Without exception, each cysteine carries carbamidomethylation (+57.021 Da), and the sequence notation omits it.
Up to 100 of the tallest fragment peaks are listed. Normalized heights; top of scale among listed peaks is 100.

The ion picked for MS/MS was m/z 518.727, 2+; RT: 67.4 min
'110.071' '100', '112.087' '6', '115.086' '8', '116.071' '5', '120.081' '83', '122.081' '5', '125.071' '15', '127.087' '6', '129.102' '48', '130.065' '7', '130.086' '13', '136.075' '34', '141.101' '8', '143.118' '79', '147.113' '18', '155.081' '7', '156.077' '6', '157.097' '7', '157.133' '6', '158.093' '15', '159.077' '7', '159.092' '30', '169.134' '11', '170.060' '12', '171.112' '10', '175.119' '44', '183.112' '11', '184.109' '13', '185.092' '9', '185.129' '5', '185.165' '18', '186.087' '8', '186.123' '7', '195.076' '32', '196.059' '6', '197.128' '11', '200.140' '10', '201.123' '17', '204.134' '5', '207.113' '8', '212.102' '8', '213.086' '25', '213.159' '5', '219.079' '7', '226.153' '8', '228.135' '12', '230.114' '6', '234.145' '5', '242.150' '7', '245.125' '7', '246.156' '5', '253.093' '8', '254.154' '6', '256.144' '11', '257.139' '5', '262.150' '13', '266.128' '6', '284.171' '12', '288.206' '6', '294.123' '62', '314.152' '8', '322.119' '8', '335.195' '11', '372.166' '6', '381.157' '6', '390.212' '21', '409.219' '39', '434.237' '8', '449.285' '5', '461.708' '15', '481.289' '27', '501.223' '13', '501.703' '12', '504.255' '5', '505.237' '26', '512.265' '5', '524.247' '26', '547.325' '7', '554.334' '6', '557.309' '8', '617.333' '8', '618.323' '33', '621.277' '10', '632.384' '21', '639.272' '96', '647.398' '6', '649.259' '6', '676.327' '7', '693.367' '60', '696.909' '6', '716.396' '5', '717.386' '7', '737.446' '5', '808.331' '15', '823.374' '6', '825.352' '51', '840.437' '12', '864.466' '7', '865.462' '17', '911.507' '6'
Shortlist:
- NPWDDFSR: 0.99
Modifications: none; Formula: C46H61N13O15; Calculated monoisotopic mass: 1035.4410 Da; Bond coverage: 7 of 7; Source protein: 30S ribosomal protein S1 (rpsA, Q1LQG8); Neutral mass: 1035.439 Da; Termini: one end was not made by the enzyme; Stretches of unproven order: none
Matched peaks: {"112.087": "R-NH3 immonium", "120.081": "F immonium", "158.093": "y1-NH3", "159.092": "W immonium", "175.119": "y1", "184.109": "a2", "195.076": "b2-NH3", "212.102": "b2", "245.125": "y2-NH3", "262.150": "y2", "381.157": "b3-NH3", "409.219": "y3", "461.708": "y7++", "524.247": "y4", "639.272": "y5", "808.331": "y6-NH3", "825.352": "y6"}

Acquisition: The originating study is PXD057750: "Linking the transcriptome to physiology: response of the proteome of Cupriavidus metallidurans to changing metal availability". Organism: Cupriavidus metallidurans CH34. Experimental condition: medium: Tris-buffered mineral salt medium with sodium gluconate. The proteins had been digested by trypsin. Fragmentation by HCD; spectra measured on Orbitrap Exploris 480.